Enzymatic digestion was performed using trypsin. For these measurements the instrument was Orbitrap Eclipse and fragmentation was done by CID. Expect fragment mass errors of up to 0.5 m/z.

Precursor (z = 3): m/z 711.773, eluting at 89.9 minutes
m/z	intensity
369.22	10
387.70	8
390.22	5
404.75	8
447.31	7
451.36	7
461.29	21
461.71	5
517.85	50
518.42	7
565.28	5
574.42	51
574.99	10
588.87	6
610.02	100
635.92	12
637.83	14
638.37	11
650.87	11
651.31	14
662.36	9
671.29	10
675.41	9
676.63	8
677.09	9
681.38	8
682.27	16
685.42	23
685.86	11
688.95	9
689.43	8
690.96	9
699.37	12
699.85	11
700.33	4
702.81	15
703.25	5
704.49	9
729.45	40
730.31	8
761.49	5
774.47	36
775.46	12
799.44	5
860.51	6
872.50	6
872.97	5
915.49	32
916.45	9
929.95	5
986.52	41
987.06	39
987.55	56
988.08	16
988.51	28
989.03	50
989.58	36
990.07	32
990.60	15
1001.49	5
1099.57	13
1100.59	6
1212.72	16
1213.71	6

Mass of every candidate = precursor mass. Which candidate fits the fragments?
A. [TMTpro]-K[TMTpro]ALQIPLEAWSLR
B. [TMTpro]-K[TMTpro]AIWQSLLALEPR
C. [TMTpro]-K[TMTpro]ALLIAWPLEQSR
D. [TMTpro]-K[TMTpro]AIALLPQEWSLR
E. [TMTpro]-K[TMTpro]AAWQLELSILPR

C; [TMTpro]-K[TMTpro]ALLIAWPLEQSR. Tally of matched b and y ions: 6 for A, 7 for B, 15 for C, 7 for D and 4 for E.

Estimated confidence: 0.99
Marked peaks: b1 2+ at 369.22 | y3 at 390.22 | b2 2+ at 404.75 | b3 2+ at 461.29 | b4 2+ at 517.85 | b5 2+ at 574.42 | b6 2+ at 610.02 | y12 2+ at 699.37 | b7 2+ at 703.25 | y6 at 729.45 | y6 isotope at 730.31 | b10 2+ at 872.50 | y7 at 915.49 | y7 isotope at 916.45 | y8 at 986.52 | y9 at 1099.57 | y9 isotope at 1100.59 | y10 at 1212.72 | y10 isotope at 1213.71